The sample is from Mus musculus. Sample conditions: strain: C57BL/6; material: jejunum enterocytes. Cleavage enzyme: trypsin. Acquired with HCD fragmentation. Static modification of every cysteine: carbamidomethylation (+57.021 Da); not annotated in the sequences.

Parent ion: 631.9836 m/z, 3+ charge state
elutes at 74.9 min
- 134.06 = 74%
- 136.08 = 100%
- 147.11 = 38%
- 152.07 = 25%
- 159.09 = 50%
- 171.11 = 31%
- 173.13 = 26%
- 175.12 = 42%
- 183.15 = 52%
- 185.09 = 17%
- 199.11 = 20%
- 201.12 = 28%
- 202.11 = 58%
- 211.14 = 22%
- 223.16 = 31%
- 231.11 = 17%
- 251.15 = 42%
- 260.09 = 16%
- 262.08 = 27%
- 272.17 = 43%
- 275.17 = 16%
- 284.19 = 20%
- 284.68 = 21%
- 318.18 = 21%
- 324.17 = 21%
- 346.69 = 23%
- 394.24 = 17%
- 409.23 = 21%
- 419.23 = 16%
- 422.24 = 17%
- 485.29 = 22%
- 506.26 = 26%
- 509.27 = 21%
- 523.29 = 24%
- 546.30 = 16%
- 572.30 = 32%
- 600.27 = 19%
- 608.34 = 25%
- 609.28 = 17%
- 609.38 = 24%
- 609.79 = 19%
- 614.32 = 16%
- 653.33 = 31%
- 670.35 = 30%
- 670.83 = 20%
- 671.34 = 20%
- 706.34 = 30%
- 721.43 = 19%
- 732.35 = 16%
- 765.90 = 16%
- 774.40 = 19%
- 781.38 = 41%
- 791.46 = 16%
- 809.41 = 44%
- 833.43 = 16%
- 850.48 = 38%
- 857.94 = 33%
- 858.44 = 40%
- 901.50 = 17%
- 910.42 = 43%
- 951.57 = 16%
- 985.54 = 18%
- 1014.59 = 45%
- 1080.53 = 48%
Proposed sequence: YP(ox)SLSLHGIEGAFSGSGAK (confidence 0.65)
Fragment matches: imm Y 136.08; y1+ 147.11; y2-NH3+ 201.12; y3+ 275.17; y5+ 419.23; y6+ 506.26; y7+ 653.33; y8-H2O+ 706.34; y16++ 765.90; y9+ 781.38; y17++ 809.41; y10+ 910.42; y12+ 1080.53